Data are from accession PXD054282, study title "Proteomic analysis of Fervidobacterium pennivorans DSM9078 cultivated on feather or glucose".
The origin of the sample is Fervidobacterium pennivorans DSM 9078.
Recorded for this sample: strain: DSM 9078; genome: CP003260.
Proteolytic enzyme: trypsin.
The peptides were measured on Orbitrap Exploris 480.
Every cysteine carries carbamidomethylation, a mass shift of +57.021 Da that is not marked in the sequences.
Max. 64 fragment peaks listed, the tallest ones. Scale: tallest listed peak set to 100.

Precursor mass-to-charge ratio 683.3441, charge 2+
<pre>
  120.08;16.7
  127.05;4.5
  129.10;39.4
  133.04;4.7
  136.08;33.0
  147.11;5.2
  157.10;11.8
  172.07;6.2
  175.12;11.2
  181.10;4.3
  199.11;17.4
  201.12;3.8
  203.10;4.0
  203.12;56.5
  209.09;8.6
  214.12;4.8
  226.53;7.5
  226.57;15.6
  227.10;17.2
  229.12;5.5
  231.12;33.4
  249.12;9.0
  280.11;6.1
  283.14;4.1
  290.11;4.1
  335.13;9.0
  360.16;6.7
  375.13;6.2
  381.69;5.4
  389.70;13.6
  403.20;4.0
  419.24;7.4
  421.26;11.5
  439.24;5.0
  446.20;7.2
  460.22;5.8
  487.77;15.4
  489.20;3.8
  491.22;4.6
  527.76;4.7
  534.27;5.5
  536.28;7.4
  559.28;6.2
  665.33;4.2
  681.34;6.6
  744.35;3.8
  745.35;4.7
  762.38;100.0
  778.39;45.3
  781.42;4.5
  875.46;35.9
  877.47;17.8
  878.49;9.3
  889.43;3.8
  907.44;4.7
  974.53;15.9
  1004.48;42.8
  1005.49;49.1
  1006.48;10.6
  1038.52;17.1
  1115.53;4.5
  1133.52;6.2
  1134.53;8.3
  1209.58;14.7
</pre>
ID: GVGNYLPEDFVR
Certainty: almost certain
Modifications: none
Formula: C62H92N16O19
Monoisotopic mass: 1364.6725 Da
Backbone bonds with an ion: 9 of 11
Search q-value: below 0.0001
Source protein: Histidine ammonia-lyase (Ferpe_0368, H9UAG5)
Protein positions: 95-106
Protein's organism: Fervidobacterium pennivorans
Termini: one end was not made by the enzyme
Marked peaks: 175.12 [y1], 421.26 [y3], 536.28 [y4], 665.33 [y5], 762.38 [y6], 381.69 [y6++], 875.46 [y7], 1038.52 [y8], 1209.58 [y10], 157.10 [b2], 214.12 [b3], 491.22 [b5], 745.35 [y6-NH3], 129.10 [a2], 335.13 [internal GNY], 489.20 [internal PEDF], 120.08 [imm F], 136.08 [imm Y]